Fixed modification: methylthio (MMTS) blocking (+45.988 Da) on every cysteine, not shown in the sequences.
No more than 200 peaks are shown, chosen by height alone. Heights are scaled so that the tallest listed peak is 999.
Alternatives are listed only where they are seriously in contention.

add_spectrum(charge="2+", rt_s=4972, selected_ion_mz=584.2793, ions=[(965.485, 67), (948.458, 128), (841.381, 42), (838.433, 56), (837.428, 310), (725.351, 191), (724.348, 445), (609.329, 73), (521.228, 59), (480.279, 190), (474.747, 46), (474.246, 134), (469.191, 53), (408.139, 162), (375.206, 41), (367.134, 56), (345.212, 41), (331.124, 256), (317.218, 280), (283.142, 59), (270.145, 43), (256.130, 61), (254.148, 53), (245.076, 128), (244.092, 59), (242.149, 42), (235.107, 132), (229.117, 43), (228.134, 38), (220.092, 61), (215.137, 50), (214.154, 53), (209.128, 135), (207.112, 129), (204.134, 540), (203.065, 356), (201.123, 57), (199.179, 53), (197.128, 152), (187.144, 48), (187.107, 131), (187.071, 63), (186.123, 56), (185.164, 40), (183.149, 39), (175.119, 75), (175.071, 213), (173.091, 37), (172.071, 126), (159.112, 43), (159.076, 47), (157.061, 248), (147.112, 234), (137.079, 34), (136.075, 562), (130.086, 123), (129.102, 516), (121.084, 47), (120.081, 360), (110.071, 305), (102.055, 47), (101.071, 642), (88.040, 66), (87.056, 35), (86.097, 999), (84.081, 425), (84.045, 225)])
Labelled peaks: y1 at 147.112, y2 at 204.134, y3 at 317.218, y4 at 480.279, y5 at 609.329, y6 at 724.348, y7 at 837.428, y8 at 965.485, b2 at 203.065, b3 at 331.124, y1-H2O at 129.102, y1-NH3 at 130.086, y2-H2O at 186.123, y2-NH3 at 187.107, y8-NH3 at 948.458, y8-H2O++ at 474.246, a2 at 175.071, int. ID-CO at 201.123, int. QI-CO at 214.154, int. ID at 229.117, int. QI at 242.149, int. DQ at 244.092, int. DE at 245.076, int. DEY at 408.139, E-H2O immonium at 84.045, K-NH3 immonium at 84.081, L/I immonium at 86.097, D immonium at 88.040, Q immonium at 101.071, E immonium at 102.055, Y immonium at 136.075, Y immonium isotope at 137.079, y8-H2O++ isotope at 474.747, y6 isotope at 725.351, y7 isotope at 838.433
Potential peptides:
1) SDQIDEYLGK | 99%
Elemental formula: C50H78N12O20 | Monoisotopic mass: 1166.5455 Da | Explained intensity: 74% | Bonds covered: 8 of 9 | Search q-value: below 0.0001 | Taxon: Saccharomyces cerevisiae | Neutral mass: 1166.544 Da

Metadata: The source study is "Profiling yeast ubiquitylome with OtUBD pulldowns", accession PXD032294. Organism of origin: Saccharomyces cerevisiae. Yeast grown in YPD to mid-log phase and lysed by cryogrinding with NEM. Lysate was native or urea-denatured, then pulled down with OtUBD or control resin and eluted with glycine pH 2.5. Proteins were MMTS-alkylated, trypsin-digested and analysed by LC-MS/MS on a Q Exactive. Sample details: material: whole cell lysate, affinity pulldown eluate; medium: YPD; time: mid-exponential phase. Enzyme: trypsin. Acquisition was done on Q Exactive.